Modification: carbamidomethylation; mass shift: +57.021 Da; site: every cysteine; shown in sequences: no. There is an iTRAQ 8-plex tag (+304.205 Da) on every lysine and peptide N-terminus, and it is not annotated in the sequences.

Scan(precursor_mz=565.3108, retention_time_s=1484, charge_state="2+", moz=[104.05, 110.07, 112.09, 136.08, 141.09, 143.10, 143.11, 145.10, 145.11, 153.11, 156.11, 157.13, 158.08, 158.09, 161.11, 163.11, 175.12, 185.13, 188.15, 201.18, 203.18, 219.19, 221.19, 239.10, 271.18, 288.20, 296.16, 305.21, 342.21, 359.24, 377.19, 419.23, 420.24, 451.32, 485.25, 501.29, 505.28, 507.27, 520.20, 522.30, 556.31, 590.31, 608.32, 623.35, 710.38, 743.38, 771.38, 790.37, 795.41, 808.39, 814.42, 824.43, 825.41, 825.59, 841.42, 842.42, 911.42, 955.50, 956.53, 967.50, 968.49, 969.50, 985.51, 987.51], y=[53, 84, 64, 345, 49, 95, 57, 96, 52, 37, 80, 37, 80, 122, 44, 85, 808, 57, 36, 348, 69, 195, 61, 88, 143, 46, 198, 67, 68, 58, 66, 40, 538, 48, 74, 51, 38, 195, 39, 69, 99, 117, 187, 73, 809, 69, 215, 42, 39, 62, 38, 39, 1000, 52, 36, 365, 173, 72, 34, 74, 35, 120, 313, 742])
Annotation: 710.38 = y6; 175.12 = y1; 420.24 = b1; 842.42 = b5; 136.08 = immonium Y; 771.38 = b4; 507.27 = b2; 608.32 = b3; 271.18 = y2-NH3; 158.09 = y1-NH3; 590.31 = b3-H2O; 556.31 = precursor-H2O++; 623.35 = y5; 955.50 = b6; 522.30 = y4; 743.38 = a4; 342.21 = y3-NH3; 112.09 = immonium R-NH3; 359.24 = y3; 185.13 = AL internal; 288.20 = y2; 505.28 = y4-NH3; 814.42 = a5; 157.13 = AL-CO internal
Rank 1: DSTYALR
ID confidence: 99%
Formula: C42[13C]7H80N13[15N]O16; Calculated mass: 1128.6082 Da; Mass error: -1.0 ppm; Share of listed intensity explained: 48%; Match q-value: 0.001; Organism: Penaeus vannamei; Residues the ladder does not order: none

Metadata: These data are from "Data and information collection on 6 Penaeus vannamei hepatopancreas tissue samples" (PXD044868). The sample under study is from Penaeus vannamei. Experimental condition: material: hepatopancreas; treatment: white spot syndrome virus infection; time: 12 h post infection. Peptides were generated by digestion with trypsin. Spectra from Q Exactive HF.